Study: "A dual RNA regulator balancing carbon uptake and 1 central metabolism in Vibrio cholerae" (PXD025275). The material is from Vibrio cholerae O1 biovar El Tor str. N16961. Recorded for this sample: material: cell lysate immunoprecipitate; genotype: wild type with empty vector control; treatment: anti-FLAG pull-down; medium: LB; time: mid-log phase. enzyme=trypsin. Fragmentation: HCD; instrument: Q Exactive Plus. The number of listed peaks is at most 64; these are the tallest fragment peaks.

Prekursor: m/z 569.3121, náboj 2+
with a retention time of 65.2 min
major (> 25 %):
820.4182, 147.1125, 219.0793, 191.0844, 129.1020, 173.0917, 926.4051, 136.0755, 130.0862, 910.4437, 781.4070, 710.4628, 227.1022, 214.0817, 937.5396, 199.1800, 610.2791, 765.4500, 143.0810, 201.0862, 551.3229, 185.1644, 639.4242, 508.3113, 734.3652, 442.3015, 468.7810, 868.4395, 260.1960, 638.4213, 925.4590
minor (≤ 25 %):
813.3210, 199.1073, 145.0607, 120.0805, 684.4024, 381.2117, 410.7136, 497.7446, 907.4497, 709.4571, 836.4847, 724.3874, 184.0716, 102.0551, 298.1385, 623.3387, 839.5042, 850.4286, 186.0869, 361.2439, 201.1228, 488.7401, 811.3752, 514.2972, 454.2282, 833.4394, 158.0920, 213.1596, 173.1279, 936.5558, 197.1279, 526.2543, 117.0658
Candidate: AETATLGIAYK
Match confidence: 99%
Modifications: none
Chemical formula: C51H84N12O17
Theoretical neutral mass: 1136.6077 Da
Mass error: +1.7 ppm
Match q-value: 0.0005
Organism: Vibrio cholerae
Precursor neutral mass: 1136.610 Da
Peaks accounted for: y(1) = 147.1125 | y(1)-H2O = 129.1020 | a(2) = 173.0917 | immonium Y = 136.0755 | y(1)-NH3 = 130.0862 | y(9) = 937.5396 | y(7) = 765.4500 | b(2) = 201.0862 | y(5) = 551.3229 | y(3) = 381.2117 | y(8) = 836.4847 | immonium E = 102.0551